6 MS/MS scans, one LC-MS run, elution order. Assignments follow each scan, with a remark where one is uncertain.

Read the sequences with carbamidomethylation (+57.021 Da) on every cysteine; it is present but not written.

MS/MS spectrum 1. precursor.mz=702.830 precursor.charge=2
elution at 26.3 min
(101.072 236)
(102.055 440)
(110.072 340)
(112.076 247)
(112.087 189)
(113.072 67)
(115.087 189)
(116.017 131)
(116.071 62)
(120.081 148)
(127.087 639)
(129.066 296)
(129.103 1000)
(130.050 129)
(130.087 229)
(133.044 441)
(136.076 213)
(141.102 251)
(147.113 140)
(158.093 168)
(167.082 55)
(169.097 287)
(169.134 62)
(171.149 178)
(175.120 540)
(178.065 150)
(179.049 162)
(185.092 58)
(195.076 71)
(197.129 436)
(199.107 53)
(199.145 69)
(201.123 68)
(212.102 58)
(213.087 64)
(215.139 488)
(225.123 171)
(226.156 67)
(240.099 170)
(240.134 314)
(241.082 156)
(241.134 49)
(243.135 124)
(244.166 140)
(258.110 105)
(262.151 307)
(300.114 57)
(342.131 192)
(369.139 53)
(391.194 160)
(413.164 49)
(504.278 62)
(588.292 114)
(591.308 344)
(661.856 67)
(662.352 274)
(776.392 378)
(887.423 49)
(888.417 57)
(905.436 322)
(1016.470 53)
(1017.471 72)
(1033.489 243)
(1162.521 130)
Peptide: Q[Deamidated]LEQENASLESR
Assignment confidence: 99%
Modifications: deamidation on Q1 | Protein match: Keratin, type I cuticular Ha5 (KRT35, Q92764) | Order taken from the database: Q1-L2
Peak assignments: y1 = 175.120, a2 = 215.139, a1 = 102.055, y7 = 776.392, y5 = 591.308, y8 = 905.436, y2 = 262.151, y6 = 662.352, y9 = 1033.489, imm(Q) = 101.072, imm(R-NH3) = 112.087, b2-H2O = 225.123, y1-NH3 = 158.093, y3 = 391.194, y10 = 1162.521, b2 = 243.135, y4 = 504.278, y8-NH3 = 888.417, y9-NH3 = 1016.470, y8-H2O = 887.423

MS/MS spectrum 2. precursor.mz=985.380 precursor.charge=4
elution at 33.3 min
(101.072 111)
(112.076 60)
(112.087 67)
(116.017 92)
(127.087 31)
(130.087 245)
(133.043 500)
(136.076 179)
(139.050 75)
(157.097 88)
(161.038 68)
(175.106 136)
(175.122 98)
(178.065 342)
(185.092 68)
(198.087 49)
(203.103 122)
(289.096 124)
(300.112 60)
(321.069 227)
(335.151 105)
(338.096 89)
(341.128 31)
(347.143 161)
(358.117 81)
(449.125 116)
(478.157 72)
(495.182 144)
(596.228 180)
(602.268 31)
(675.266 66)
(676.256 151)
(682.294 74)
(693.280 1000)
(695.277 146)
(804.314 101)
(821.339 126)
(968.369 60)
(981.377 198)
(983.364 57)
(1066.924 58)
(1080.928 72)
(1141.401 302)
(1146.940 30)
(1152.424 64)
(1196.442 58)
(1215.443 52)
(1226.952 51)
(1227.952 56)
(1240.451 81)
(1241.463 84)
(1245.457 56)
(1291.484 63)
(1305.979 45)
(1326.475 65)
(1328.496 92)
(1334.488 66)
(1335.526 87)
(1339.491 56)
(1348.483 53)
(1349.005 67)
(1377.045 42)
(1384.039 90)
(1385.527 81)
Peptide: TTCYRPSYSVSCCCRPQCCQSVCCQPTCCR
Assignment confidence: 90%
Modifications: only the fixed ones | Protein match: Keratin-associated protein 4-8 (KRTAP4-8, Q9BYQ9) | Order taken from the database: C3-R5, P6-S21
Peak assignments: y5 = 693.280, imm(C(cam)) = 133.043, y8 = 1141.401, CC internal = 321.069, y7 = 981.377, y4 = 596.228, imm(Y) = 136.076, y5²⁺ = 347.143, y5-NH3 = 676.256, y3 = 495.182, a2 = 175.106, y6 = 821.339, QC internal = 289.096, b2 = 203.103, QCC internal = 449.125, imm(Q) = 101.072, y2 = 335.151, y6-NH3 = 804.314, y1 = 175.122, y9+i = 1241.463, y9 = 1240.451, b5 = 682.294, y3-NH3 = 478.157, b2-H2O = 185.092, imm(R-NH3) = 112.087, y5-H2O = 675.266

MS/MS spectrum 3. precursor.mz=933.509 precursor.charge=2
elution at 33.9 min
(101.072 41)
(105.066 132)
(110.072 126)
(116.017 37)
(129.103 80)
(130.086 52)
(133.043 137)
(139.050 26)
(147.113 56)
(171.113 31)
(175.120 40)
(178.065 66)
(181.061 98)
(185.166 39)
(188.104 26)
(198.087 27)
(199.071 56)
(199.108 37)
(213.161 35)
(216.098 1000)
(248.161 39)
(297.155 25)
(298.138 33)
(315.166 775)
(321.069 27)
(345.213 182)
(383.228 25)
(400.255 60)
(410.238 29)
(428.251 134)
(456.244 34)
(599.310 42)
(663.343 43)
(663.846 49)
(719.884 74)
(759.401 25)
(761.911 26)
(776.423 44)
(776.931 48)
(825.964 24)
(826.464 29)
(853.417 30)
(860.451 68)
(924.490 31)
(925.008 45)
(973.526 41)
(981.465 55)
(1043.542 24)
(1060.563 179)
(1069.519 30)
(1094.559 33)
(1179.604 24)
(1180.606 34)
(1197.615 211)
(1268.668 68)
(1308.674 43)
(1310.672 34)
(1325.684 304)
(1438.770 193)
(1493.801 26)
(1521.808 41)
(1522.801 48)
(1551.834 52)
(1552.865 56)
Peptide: SQVILGAHSITREEPTK
Assignment confidence: 99%
Modifications: none | Protein match: Granzyme A (GZMA, P12544) | Order taken from the database: S1-Q2, R12-E14
Peak assignments: b2 = 216.098, b3 = 315.166, y12 = 1325.684, y10 = 1197.615, y13 = 1438.770, y3 = 345.213, y9 = 1060.563, b4 = 428.251, imm(H) = 110.072, y1-H2O = 129.103, y13²⁺ = 719.884, y11 = 1268.668, y7 = 860.451, a4 = 400.255, y1 = 147.113, b2-NH3 = 199.071, y1-NH3 = 130.086, y14 = 1551.834, y12²⁺+i = 663.846, b14+i = 1522.801, y14²⁺+i = 776.931, prec-NH3²⁺ = 925.008, y14²⁺ = 776.423, y12²⁺ = 663.343, y12-NH3 = 1308.674, y10²⁺ = 599.310, imm(Q) = 101.072, y8 = 973.526, b14 = 1521.808, VI-CO internal = 185.166, y2 = 248.161, PT internal = 199.108, VI internal = 213.161, y4-H2O = 456.244, y10-NH3 = 1180.606, b3-NH3 = 298.138, prec-H2O²⁺ = 924.490, LG internal = 171.113, b4-H2O = 410.238, y15²⁺+i = 826.464, b2-H2O = 198.087, a14 = 1493.801, a2 = 188.104, b3-H2O = 297.155, y6 = 759.401, y9-NH3 = 1043.542, y15²⁺ = 825.964, y10-H2O = 1179.604

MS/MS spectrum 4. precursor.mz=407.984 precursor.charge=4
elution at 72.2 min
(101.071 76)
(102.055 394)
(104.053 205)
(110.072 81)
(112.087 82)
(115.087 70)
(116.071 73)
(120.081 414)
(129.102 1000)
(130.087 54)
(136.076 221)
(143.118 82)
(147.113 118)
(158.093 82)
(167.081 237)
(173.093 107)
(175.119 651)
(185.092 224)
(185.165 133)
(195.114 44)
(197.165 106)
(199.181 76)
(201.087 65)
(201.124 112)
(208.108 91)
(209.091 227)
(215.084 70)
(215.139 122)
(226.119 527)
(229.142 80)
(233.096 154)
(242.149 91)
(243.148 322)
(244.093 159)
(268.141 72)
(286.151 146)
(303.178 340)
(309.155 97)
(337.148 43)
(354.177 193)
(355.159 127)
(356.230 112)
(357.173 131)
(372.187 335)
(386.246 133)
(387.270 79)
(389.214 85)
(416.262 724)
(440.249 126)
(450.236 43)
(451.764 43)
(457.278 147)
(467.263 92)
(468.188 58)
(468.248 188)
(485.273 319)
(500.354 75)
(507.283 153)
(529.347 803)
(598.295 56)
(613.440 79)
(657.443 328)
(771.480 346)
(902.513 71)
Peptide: KNEILEMNKLIQR
Assignment confidence: 99%
Modifications: none | Protein match: Keratin, type II cuticular Hb2 (KRT82, Q9NSB4) | Order taken from the database: K1-N2, L5-E6
Peak assignments: y4 = 529.347, y3 = 416.262, y1 = 175.119, b2-NH3 = 226.119, imm(E) = 102.055, y6 = 771.480, y2 = 303.178, b3 = 372.187, y5 = 657.443, b2 = 243.148, b4 = 485.273, imm(M) = 104.053, b3-H2O = 354.177, b4-NH3 = 468.248, NE internal = 244.093, y8-H2O²⁺ = 507.283, a4 = 457.278, y2-NH3 = 286.151, y6²⁺ = 386.246, b3-NH3 = 355.159, NKL internal = 356.230, b4-H2O = 467.263, IQ internal = 242.149, imm(R-NH3) = 112.087, y1-NH3 = 158.093, imm(Q) = 101.071, y7²⁺ = 451.764

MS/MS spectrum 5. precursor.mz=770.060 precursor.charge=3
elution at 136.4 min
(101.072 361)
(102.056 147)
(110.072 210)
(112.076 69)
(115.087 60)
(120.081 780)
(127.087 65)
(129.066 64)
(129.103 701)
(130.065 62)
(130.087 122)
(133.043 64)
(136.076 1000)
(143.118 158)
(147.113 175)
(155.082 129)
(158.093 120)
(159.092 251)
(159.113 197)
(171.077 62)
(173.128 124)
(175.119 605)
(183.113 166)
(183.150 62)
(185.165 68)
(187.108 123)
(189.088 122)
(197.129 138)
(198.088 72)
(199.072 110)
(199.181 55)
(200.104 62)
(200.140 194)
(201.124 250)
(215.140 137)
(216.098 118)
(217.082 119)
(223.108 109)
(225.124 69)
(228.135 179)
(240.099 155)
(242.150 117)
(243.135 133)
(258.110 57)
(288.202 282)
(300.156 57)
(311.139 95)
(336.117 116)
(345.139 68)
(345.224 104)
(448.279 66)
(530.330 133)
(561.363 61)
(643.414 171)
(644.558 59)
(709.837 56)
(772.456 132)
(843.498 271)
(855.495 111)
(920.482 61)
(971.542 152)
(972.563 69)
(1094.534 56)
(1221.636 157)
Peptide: QVVSSSEQ[Deamidated]LQSYQAEIIELR
Assignment confidence: 45%
Other possibilities: QVVSSSEQLQ[Deamidated]SYQAEIIELR, probability 35%; QVVSSSEQLQSYQAEIIELR isolated at M+1, probability 5%
Peak assignments, taking the likeliest candidate: imm(Y) = 136.076, y1 = 175.119, a1 = 101.072, y2 = 288.202, y7 = 843.498, a2 = 200.140, b2 = 228.135, y5 = 643.414, y10 = 1221.636, y8 = 971.542, imm(E) = 102.056, y4 = 530.330, y6 = 772.456, y1-NH3 = 158.093

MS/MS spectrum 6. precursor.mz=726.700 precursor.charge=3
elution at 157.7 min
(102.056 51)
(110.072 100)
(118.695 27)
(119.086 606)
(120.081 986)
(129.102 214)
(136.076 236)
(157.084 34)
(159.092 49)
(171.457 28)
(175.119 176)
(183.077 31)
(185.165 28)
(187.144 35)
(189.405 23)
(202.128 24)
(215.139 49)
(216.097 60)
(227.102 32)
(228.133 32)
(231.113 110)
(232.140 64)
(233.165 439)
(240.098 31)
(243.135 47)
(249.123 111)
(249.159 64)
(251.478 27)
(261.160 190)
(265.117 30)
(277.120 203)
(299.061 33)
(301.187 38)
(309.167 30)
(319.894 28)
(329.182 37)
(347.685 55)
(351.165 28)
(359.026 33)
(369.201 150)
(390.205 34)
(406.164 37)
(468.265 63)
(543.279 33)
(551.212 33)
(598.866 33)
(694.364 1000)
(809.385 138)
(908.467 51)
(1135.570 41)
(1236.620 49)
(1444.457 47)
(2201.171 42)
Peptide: FLEFQ[Deamidated]YLTGGLVDPEVHGR
Assignment confidence: 80%
Other possibilities: FLEFQYLTGGLVDPEVHGR isolated at M+1, probability 15%
The extra dalton could be deamidation or an isotope peak.
Protein match: Desmoplakin (DSP, P15924)
Peak assignments, taking the likeliest candidate: y6 = 694.364, imm(F) = 120.081, a2 = 233.165, imm(Y) = 136.076, EF internal = 277.120, b2 = 261.160, y1 = 175.119, y3 = 369.201, y7 = 809.385, EF-CO internal = 249.123, imm(H) = 110.072, y2 = 232.140, y4 = 468.265, TGG internal = 216.097, y6²⁺ = 347.685, imm(E) = 102.056, y8 = 908.467, y12 = 1236.620, LT internal = 215.139, LE internal = 243.135, y11 = 1135.570, LTGG internal = 329.182, EFQ[Deamidated] internal = 406.164, LT-CO internal = 187.144, b3 = 390.205, GGL internal = 228.133, PE internal = 227.102

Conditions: The origin of the sample is Homo sapiens. Recorded for this sample: material: peripheral blood mononuclear cells; treatment: inflammatory stimulation; extract: nuclear proteins; method: Q Exactive LC-MS/MS. Cleavage enzyme: trypsin. Frag. method: HCD.